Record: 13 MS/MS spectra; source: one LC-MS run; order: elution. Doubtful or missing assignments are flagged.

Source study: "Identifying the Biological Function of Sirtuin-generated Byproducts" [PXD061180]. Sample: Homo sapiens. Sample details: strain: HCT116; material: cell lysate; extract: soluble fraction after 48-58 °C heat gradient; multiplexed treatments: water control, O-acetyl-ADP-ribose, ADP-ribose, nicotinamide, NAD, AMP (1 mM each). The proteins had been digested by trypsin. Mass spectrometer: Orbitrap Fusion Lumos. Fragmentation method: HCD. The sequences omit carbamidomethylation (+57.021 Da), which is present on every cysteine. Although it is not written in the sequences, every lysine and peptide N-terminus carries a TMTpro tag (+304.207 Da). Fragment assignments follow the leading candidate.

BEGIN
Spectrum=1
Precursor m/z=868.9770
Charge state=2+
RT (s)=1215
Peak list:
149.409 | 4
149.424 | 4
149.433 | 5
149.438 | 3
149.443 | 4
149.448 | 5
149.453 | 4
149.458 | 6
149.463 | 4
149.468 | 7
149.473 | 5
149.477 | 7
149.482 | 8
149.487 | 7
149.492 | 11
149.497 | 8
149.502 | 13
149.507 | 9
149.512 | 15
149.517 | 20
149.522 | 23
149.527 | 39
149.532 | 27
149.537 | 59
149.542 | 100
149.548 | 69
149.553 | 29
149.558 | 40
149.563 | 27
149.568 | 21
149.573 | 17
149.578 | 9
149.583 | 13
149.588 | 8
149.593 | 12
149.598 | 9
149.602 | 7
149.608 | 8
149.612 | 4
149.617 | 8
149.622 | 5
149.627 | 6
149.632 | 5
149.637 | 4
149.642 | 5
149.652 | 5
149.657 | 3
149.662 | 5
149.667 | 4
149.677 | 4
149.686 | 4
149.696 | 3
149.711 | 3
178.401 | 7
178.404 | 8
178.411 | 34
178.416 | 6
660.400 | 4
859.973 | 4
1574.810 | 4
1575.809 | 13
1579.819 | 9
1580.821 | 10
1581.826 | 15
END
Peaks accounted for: b5 = 660.400, p-H2O 2+ = 859.973
Top candidate: GGGALVENTTTGISR (low)

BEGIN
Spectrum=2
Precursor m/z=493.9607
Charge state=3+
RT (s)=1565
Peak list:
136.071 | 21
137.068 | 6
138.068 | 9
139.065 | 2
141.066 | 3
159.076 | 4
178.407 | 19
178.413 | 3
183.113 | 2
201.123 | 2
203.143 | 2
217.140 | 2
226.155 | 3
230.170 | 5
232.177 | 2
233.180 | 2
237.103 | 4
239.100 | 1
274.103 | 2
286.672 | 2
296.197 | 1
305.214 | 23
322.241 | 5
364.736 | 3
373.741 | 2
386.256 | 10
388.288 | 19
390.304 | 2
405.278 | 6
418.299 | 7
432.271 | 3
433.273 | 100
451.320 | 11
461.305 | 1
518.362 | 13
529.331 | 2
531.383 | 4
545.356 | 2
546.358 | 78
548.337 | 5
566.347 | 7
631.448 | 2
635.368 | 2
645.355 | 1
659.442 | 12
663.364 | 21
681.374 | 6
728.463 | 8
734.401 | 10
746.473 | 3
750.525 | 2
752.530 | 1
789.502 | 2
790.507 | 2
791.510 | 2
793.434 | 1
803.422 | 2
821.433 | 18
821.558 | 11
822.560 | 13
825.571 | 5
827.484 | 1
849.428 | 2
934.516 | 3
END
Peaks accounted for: -
Top candidate: unknown

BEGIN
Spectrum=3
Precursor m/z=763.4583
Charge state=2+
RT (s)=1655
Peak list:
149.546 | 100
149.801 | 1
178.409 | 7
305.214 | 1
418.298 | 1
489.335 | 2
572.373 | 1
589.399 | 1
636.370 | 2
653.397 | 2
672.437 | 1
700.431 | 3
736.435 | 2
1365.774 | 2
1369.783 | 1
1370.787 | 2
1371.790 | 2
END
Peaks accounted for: b2 = 489.335, tag ion = 305.214
Top candidate: ALLEEQSK (very low)

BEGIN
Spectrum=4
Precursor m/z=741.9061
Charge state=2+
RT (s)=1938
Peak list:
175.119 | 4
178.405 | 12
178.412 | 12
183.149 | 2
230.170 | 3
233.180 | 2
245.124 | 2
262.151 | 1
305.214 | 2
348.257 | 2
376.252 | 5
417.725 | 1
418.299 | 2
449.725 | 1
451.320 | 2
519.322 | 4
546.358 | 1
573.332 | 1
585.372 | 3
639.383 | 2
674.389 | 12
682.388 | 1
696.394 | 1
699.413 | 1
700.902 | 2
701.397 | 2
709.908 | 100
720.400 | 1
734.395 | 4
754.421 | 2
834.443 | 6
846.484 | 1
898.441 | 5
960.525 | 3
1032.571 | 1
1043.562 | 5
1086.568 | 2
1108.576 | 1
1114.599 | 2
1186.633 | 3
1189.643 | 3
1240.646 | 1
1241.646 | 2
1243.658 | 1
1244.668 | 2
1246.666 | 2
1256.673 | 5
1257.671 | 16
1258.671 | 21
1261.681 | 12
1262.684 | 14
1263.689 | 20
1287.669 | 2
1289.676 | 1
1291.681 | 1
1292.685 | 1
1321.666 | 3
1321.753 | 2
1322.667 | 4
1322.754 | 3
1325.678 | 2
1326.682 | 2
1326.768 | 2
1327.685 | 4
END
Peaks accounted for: y1 = 175.119, y2 = 262.151, y5 = 585.372, y6 = 699.413, y7 = 846.484, y8 = 960.525, b1 = 376.252, b5 = 898.441, b7 = 1108.576, y2-NH3 = 245.124, y6-NH3 = 682.388, y9-CH4SO = 1043.562, b3-CH4SO = 573.332, b4-CH4SO = 720.400, b5-CH4SO = 834.443, a1 = 348.257, p-CH4SO 2+ = 709.908, tag ion = 305.214
Top candidate: AM[Oxidation]NFNPIISR (fairly high)

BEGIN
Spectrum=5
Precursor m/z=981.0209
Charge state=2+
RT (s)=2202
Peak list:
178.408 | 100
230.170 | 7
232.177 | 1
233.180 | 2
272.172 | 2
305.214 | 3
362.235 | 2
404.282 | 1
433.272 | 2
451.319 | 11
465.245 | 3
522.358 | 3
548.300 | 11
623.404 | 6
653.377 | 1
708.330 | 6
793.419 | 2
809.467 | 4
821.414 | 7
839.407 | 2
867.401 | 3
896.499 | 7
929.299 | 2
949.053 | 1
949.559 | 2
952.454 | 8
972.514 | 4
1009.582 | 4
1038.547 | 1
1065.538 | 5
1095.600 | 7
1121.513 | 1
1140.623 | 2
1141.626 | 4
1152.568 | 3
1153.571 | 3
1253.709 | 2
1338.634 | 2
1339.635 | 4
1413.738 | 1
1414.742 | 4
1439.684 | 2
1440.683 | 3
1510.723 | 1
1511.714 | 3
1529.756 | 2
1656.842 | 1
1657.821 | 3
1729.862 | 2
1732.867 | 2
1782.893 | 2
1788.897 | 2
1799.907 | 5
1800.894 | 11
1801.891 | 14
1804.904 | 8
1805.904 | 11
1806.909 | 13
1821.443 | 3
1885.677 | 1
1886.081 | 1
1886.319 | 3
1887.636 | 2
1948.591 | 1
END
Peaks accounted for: y1 = 451.319, y2 = 522.358, y3 = 623.404, y5 = 809.467, y6 = 896.499, y7 = 1009.582, y8 = 1140.623, y9 = 1253.709, y10 = 1413.738, b1 = 362.235, b2 = 433.272, b3 = 548.300, b4 = 708.330, b5 = 821.414, b6 = 952.454, b7 = 1065.538, b8 = 1152.568, b10 = 1338.634, b11 = 1439.684, b12 = 1510.723, a5 = 793.419, p-NH3 2+ = 972.514, tag ion = 305.214, b8 isotope = 1153.571
Top candidate: GADCIMLSGETAK (high)

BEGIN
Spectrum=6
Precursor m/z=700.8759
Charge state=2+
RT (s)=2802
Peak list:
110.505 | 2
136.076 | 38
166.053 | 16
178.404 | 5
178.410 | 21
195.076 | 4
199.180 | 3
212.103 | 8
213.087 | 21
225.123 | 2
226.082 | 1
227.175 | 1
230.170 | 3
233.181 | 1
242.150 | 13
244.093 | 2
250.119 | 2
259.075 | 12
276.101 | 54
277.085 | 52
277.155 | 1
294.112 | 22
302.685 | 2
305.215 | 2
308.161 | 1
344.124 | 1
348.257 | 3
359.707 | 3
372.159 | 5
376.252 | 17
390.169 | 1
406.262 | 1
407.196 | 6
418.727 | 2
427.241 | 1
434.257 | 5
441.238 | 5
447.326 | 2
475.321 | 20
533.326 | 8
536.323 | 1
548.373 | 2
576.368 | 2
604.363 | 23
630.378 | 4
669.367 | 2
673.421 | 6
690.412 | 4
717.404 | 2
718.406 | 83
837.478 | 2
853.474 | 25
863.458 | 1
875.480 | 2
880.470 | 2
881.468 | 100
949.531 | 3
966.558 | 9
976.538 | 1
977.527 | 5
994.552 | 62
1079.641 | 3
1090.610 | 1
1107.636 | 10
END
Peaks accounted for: y1 = 166.053, y2 = 294.112, y3 = 407.196, b1 = 376.252, b2 = 475.321, b3 = 604.363, b4 = 718.406, b5 = 881.468, b6 = 994.552, b7 = 1107.636, y2-H2O = 276.101, y2-NH3 = 277.085, y3-NH3 = 390.169, b5-H2O = 863.458, b6-H2O = 976.538, b6-NH3 = 977.527, b7-NH3 = 1090.610, a1 = 348.257, a2 = 447.326, a3 = 576.368, a4 = 690.412, a5 = 853.474, a6 = 966.558, a7 = 1079.641, int LI-CO = 199.180, int EN-H2O = 226.082, int LI = 227.175, int IQ = 242.150, int EN = 244.093, int YL = 277.155, imm. Y = 136.076, tag ion = 305.215
Top candidate: AVENYLIQM[Oxidation] (high)

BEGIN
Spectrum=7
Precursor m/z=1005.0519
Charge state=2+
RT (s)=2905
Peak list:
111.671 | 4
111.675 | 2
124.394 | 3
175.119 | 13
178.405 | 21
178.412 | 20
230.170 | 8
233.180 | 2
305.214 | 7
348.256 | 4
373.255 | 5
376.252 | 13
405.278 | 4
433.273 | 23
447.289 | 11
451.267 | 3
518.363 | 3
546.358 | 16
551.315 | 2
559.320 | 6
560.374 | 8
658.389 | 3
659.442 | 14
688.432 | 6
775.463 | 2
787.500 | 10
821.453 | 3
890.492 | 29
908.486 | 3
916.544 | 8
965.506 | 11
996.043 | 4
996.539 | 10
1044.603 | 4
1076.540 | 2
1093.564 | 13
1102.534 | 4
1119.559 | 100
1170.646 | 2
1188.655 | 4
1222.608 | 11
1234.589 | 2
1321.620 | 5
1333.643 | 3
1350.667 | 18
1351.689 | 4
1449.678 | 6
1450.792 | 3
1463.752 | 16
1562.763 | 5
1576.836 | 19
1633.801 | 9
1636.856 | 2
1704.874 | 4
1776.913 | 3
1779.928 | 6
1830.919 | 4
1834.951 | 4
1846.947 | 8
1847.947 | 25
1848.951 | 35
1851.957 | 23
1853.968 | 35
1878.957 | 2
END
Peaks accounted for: y1 = 175.119, y3 = 373.255, y5 = 559.320, y6 = 658.389, y7 = 821.453, y8 = 908.486, y9 = 965.506, y10 = 1093.564, y11 = 1222.608, y12 = 1350.667, y13 = 1463.752, y14 = 1576.836, b1 = 433.273, b2 = 546.358, b3 = 659.442, b4 = 787.500, b5 = 916.544, b6 = 1044.603, b8 = 1188.655, b10 = 1450.792, b12 = 1636.856, y10-NH3 = 1076.540, y12-NH3 = 1333.643, b8-H2O = 1170.646, a1 = 405.278, a2 = 518.363, p-H2O 2+ = 996.043, p-NH3 2+ = 996.539, tag ion = 305.214
Top candidate: QLLQEQGSYVGEVVR (high)

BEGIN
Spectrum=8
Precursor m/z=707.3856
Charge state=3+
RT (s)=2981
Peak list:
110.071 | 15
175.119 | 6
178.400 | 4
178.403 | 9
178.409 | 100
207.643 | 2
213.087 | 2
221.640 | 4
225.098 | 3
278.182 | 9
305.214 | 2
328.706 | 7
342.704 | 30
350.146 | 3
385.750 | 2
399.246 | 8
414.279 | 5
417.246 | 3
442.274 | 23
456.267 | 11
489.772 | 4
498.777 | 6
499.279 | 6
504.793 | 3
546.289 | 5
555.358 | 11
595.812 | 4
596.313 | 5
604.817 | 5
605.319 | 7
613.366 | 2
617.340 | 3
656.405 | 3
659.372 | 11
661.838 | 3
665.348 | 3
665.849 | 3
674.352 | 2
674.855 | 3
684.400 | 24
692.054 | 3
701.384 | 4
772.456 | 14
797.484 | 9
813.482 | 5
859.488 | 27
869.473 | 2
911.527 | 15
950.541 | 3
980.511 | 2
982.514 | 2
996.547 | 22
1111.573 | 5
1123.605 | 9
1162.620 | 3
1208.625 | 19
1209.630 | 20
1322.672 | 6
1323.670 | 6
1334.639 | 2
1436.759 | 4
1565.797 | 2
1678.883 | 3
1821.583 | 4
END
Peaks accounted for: y1 = 175.119, b1 = 442.274, b1 2+ = 221.640, b2 = 555.358, b2 2+ = 278.182, b3 = 684.400, b3 2+ = 342.704, b4 = 797.484, b4 2+ = 399.246, b5 = 911.527, b5 2+ = 456.267, b6 2+ = 504.793, b7 = 1123.605, a1 = 414.279, a3 = 656.405, int PD = 213.087, int PDH = 350.146, imm. H = 110.071, tag ion = 305.214
Top candidate: HLEINPDHPIMETLR as its M+1 isotope (high)

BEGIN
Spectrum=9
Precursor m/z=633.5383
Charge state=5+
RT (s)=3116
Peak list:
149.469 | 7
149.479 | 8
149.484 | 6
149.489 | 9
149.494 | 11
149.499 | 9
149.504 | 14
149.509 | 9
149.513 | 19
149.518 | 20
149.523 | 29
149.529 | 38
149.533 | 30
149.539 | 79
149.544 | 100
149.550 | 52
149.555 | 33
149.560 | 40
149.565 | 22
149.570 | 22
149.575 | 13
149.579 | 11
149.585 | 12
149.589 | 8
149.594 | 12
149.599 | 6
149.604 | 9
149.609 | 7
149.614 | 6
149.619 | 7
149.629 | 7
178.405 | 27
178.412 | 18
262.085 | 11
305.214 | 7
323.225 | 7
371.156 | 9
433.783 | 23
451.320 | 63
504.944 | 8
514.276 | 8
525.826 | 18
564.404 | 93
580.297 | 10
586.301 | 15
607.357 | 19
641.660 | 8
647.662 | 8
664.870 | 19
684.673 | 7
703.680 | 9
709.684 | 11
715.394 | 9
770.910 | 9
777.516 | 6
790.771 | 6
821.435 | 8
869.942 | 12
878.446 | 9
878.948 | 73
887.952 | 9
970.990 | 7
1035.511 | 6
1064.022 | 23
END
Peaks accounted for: y1 = 451.320, y2 = 564.404, y4 = 777.516, b2 2+ = 433.783, b4 2+ = 525.826, b5 2+ = 607.357, b6 2+ = 664.870, b7 2+ = 715.394, b8 2+ = 770.910, b9 2+ = 821.435, b10 2+ = 878.948, b12 2+ = 970.990, b13 2+ = 1035.511, b14 2+ = 1064.022, b10-H2O 2+ = 869.942, int PSEG = 371.156, tag ion = 305.214
Top candidate: EKPSYDTE[Dehydrated]TDPSEGLM[Oxidation]NVLK (low) or EKPSYDTET[Dehydrated]DPSEGLM[Oxidation]NVLK (very low) or EKPSYDT[Dehydrated]ETDPSEGLM[Oxidation]NVLK (very low)
Positional isomers that this scan does not fully resolve.

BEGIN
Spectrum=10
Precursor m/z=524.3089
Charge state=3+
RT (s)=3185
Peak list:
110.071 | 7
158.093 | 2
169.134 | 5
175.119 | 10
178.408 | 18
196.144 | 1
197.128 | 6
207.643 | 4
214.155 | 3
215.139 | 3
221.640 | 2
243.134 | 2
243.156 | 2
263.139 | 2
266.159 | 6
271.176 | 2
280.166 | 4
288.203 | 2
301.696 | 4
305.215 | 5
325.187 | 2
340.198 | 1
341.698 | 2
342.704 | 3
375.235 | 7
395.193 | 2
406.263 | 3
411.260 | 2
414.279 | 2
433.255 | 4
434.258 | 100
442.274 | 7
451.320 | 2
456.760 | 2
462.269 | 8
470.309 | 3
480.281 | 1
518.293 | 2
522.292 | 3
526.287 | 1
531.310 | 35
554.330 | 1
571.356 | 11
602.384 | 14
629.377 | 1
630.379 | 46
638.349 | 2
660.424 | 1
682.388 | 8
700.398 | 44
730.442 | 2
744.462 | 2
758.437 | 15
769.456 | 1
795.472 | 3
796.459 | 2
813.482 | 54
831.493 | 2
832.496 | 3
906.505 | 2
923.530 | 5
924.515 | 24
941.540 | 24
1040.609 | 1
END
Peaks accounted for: y1 = 175.119, y2 = 288.203, y4 = 470.309, y5 = 571.356, y6 = 700.398, y7 = 813.482, y8 = 941.540, y9 = 1040.609, b1 = 434.258, b2 = 531.310, b3 = 630.379, b4 = 758.437, y1-NH3 = 158.093, y2-NH3 = 271.176, y3-NH3 = 340.198, y5-NH3 = 554.330, y6-H2O = 682.388, y6-H2O 2+ = 341.698, y7-H2O = 795.472, y7-NH3 = 796.459, y8-H2O = 923.530, y8-NH3 = 924.515, y8-H2O 2+ = 462.269, a1 = 406.263, a3 = 602.384, a4 = 730.442, int PV-CO = 169.134, int PV = 197.128, int TL = 215.139, int LE = 243.134, int PVQ = 325.187, tag ion = 305.215
Top candidate: EPVQLETLS[Dehydrated]IR (low) or EPVQLET[Dehydrated]LSIR (low)
Positional isomers that this scan does not fully resolve.

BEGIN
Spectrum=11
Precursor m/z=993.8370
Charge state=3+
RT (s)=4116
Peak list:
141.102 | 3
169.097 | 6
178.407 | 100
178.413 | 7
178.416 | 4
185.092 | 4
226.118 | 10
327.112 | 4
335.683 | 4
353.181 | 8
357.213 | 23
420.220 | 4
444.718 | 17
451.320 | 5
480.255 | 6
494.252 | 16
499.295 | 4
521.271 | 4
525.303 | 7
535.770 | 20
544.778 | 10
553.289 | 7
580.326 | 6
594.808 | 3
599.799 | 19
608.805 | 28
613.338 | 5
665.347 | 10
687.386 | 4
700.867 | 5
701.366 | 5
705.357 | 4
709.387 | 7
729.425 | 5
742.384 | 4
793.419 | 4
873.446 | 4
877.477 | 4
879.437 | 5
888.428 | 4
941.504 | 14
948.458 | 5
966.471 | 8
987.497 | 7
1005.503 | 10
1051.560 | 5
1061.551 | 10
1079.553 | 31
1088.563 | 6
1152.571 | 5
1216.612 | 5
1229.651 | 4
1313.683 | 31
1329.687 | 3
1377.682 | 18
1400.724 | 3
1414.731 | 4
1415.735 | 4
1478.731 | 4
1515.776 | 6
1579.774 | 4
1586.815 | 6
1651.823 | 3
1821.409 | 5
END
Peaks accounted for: y4 = 420.220, y7 = 793.419, y9 = 1005.503, y10 = 1152.571, y12 = 1377.682, y13 = 1478.731, y14 = 1579.774, b2 = 499.295, b3 = 613.338, b4 2+ = 335.683, b5 = 888.428, b5 2+ = 444.718, b6 = 987.497, b6 2+ = 494.252, b7 2+ = 544.778, b8 = 1216.612, b8 2+ = 608.805, b9 = 1329.687, b9 2+ = 665.347, b10 = 1400.724, b10 2+ = 700.867, y7-CH4SO = 729.425, y9-CH4SO = 941.504, y12-CH4SO = 1313.683, y13-CH4SO = 1414.731, y14-CH4SO = 1515.776, y15-CH4SO = 1586.815, y16-H2O 2+ = 873.446, b7-H2O 2+ = 535.770, b8-H2O 2+ = 599.799, b11-H2O 2+ = 742.384, b10 2+ isotope = 701.366, y13-CH4SO isotope = 1415.735
Top candidate: GHNGW[Dioxidation]VTQIATTPQFPDM[Oxidation]ILSASR (fairly high)

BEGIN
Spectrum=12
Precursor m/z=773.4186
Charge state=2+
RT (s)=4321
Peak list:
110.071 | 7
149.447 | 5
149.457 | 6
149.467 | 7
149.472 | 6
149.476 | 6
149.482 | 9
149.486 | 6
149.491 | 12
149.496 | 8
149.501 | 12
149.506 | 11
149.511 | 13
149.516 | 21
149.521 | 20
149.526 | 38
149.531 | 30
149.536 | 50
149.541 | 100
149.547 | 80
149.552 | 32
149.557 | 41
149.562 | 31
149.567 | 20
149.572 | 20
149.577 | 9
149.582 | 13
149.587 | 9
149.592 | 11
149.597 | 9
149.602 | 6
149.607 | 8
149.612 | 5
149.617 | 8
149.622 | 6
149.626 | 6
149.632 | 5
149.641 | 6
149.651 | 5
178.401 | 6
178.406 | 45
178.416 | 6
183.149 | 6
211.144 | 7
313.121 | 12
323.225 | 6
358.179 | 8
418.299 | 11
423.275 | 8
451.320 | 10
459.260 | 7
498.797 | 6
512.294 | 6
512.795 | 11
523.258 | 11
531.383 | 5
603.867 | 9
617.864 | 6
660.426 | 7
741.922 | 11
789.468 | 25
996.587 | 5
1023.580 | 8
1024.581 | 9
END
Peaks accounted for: y2 = 313.121, y4 = 523.258, b1 = 418.299, b2 = 531.383, b3 = 660.426, b4 = 789.468, b6 = 1023.580, b6 2+ = 512.294, y4-CH4SO = 459.260, imm. H = 110.071, b6 isotope = 1024.581
Top candidate: ILEEPHPLM[Oxidation]F (low)

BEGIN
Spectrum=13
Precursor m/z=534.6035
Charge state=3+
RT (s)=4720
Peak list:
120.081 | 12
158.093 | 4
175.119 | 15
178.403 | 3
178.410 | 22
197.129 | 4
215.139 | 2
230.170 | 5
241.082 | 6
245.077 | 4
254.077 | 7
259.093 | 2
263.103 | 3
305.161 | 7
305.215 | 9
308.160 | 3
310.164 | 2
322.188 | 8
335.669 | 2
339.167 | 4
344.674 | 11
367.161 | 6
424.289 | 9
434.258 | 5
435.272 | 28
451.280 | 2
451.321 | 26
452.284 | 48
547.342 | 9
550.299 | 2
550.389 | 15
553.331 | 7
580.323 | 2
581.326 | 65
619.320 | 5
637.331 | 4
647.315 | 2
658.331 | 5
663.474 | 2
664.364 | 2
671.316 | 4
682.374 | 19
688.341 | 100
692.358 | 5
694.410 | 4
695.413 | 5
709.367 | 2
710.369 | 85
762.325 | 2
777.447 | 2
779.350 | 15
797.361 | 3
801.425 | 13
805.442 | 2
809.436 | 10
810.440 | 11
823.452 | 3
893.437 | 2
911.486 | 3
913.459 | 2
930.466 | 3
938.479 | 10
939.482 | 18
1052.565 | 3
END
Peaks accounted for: y1 = 175.119, y2 = 322.188, y3 = 435.272, y4 = 550.299, y5 = 619.320, y5 2+ = 310.164, y6 = 779.350, b1 = 452.284, b2 = 581.326, b3 = 710.369, b4 = 823.452, y1-NH3 = 158.093, y2-NH3 = 305.161, y6-NH3 = 762.325, b3-H2O = 692.358, b4-H2O = 805.442, a1 = 424.289, a2 = 553.331, a3 = 682.374, int EE-H2O = 241.082, int EE = 259.093, imm. F = 120.081, tag ion = 305.215
Top candidate: FEELCS[Dehydrated]DLFR (medium) or FEELCSD[Dehydrated]LFR (very low)
Positional isomers that this scan does not fully resolve.